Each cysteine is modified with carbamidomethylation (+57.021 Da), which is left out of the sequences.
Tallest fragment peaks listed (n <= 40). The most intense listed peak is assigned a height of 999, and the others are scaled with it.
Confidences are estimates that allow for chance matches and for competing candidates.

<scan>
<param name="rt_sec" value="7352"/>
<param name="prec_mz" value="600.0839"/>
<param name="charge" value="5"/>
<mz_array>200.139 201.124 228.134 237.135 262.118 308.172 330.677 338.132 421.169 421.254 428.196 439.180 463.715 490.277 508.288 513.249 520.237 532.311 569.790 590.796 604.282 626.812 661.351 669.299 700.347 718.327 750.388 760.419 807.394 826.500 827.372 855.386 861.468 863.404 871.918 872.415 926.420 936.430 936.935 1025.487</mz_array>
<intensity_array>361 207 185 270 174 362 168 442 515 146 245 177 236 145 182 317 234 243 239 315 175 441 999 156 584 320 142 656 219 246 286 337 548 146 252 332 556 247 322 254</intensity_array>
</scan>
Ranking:
* VHAISCTGANLEEDVFNLVAHNHYER with an M+1 precursor 90%
PTMs: only the fixed ones | Chemical formula: C129H195N39O42S | Monoisotopic mass: 2994.4043 Da | Share of listed intensity explained: 59% | Cleavages seen: 15 of 25 | Observed mass: 2995.383 Da (M+1 peak) | Residues the ladder does not order: V1-H2, C6-L11, D14-V15, H23-R26
Peak annotations: 200.14 -> int NL-28; 201.12 -> int IS; 228.13 -> int NL; 237.14 -> b2; 262.12 -> int FN; 308.17 -> b3; 421.25 -> b4; 428.20 -> y6^2+; 463.72 -> y7^2+; 490.28 -> b5-18; 508.29 -> b5; 513.25 -> y8^2+; 569.79 -> y9^2+; 604.28 -> y4; 626.81 -> y10^2+; 700.35 -> y11^2+; 718.33 -> y5; 807.39 -> y13^2+; 855.39 -> y6; 863.40 -> b16-18^2+; 871.92 -> y14^2+; 872.42 -> y14^2+ iso1; 926.42 -> y7; 936.43 -> y15^2+; 936.94 -> y15^2+ iso1; 1025.49 -> y8

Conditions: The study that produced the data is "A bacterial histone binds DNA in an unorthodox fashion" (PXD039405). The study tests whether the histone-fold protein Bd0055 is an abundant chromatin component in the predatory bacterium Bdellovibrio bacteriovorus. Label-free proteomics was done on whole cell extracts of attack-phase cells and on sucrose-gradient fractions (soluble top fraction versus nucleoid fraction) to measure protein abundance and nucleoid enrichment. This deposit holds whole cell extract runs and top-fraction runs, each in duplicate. Conditions of this sample: organism: Bdellovibrio bacteriovorus; material: cells; extract: whole cell extract; method: Q Exactive, HCD, 120 min gradient. Proteolytic enzyme: trypsin. The technique used to fragment the peptides was HCD.